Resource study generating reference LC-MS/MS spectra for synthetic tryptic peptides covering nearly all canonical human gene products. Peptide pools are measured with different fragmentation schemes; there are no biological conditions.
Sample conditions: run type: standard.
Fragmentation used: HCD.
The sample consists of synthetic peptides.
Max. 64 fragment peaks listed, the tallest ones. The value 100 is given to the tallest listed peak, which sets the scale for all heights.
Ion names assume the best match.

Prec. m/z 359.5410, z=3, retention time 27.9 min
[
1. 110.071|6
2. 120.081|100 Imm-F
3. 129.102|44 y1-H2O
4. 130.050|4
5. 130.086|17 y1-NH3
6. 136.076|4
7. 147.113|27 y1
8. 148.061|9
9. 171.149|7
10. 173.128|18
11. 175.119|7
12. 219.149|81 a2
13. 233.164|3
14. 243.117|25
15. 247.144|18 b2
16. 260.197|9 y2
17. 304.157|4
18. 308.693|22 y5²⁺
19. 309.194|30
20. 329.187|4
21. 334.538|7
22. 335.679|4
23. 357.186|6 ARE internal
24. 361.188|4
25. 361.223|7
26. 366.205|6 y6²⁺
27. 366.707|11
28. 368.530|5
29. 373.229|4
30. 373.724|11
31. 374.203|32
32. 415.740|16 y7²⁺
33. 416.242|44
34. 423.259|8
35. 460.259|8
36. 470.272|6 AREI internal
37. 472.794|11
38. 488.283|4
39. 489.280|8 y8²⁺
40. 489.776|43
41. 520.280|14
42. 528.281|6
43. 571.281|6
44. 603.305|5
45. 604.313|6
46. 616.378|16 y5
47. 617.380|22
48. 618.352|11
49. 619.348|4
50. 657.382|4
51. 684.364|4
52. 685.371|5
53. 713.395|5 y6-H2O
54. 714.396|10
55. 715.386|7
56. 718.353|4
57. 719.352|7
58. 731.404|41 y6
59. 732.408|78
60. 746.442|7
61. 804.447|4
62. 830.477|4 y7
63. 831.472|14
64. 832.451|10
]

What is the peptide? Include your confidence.
VFVDAREIK [confident]

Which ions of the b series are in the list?
b2.

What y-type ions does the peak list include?
y1, y2, y5, y6, y7 and y8.

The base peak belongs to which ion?
Assignment for m/z 120.081: Imm-F, i.e. the immonium ion of phenylalanine.